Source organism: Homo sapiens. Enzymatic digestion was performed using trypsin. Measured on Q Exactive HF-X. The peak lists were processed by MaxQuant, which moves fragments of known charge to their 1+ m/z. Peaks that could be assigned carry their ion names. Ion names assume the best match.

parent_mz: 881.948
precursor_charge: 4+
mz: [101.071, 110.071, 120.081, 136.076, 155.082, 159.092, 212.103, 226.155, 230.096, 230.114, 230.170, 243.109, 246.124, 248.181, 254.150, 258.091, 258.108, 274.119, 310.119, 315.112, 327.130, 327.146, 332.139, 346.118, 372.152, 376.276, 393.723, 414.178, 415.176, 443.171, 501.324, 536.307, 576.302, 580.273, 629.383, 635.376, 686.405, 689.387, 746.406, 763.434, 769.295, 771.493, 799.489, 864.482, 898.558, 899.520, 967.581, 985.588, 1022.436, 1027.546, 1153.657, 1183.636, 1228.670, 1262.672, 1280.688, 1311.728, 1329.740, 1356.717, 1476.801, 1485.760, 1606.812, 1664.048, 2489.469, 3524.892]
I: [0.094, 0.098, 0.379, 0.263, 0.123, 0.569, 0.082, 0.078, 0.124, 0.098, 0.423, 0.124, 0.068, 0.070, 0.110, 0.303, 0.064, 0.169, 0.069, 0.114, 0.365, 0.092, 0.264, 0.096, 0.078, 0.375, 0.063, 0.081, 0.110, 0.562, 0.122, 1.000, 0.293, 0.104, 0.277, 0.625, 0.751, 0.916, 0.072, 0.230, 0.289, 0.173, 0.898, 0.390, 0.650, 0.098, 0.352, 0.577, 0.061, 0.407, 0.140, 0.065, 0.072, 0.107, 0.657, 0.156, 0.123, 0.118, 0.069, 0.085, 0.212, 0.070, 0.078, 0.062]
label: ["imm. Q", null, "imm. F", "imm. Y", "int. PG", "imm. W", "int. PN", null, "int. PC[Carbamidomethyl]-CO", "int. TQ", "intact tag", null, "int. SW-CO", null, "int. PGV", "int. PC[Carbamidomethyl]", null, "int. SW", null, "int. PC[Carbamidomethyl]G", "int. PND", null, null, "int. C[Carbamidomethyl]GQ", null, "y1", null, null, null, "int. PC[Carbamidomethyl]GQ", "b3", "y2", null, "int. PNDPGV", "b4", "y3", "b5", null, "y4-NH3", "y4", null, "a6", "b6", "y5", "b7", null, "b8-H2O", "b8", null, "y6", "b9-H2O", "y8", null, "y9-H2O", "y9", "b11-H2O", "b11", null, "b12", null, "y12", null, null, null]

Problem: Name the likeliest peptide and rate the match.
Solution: [TMT6plex]-GTLQGLVSWGTFPC[Carbamidomethyl]GQPNDPGVYTQVC[Carbamidomethyl]K[TMT6plex] 0.99

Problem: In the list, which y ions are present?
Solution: y1, y2, y3, y4, y5, y6, y8, y9 and y12.

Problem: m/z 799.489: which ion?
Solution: At m/z 799.489 the ion is b6, which denotes the first 6 residues (GTLQGL), charge 1+.